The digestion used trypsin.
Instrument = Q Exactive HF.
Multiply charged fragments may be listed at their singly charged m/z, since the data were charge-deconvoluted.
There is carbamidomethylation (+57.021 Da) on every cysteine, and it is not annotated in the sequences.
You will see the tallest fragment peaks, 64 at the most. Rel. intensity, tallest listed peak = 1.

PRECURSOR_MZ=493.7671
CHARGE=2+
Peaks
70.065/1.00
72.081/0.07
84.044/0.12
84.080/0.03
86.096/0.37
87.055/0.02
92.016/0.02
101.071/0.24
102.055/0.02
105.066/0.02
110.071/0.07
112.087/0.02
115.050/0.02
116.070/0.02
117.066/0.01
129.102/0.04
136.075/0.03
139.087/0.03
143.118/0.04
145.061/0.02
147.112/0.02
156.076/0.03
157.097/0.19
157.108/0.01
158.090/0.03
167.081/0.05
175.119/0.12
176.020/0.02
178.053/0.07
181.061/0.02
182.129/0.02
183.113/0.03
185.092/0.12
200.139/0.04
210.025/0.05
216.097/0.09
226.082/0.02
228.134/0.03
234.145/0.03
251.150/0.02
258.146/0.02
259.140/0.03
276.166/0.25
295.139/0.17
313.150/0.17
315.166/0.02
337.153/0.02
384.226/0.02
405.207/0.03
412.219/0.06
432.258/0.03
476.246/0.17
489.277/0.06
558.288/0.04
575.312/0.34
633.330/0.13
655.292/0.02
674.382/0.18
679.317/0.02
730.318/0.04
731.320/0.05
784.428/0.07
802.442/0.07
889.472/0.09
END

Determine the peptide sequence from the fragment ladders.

The 2+ precursor ion, m/z 493.7671, has neutral mass 985.520 Da.

From the C-terminus, the y series, with water plus one proton (19.018) as its origin:
y1 175.119: +156.101 = R
y2 276.166: +101.047 = T
y3 405.207: +129.041 = E
y4 476.246: +71.039 = A
y5 575.312: +99.066 = V
y6 674.382: +99.070 = V
y7 802.442: +128.060 = Q
y8 889.472: +87.030 = S
Interval from the last y ion to the full peptide (MH+): 97.05 = P

The b ions, taken from the N-terminus, build up from a proton (1.007):
b2 185.092: +184.085 = possibly P + S (order not shown)
b3 313.150: +128.058 = Q
b4 412.219: +99.069 = V

Result: PSQVVAETR, 985.519 Da (calculated).

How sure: near certain
Ions assigned: 175.119 y1; 276.166 y2; 405.207 y3; 476.246 y4; 575.312 y5; 674.382 y6; 802.442 y7; 889.472 y8; 185.092 b2; 313.150 b3; 412.219 b4; 157.108 y1-H2O; 158.090 y1-NH3; 259.140 y2-NH3; 558.288 y5-NH3; 784.428 y7-H2O; 167.081 b2-H2O; 295.139 b3-H2O; 157.097 a2; 384.226 a4; 200.139 QV-CO internal; 216.097 SQ internal; 228.134 QV internal; 315.166 SQV internal; 70.065 immonium P; 72.081 immonium V; 84.044 immonium E-H2O; 101.071 immonium Q; 102.055 immonium E; 112.087 immonium R-NH3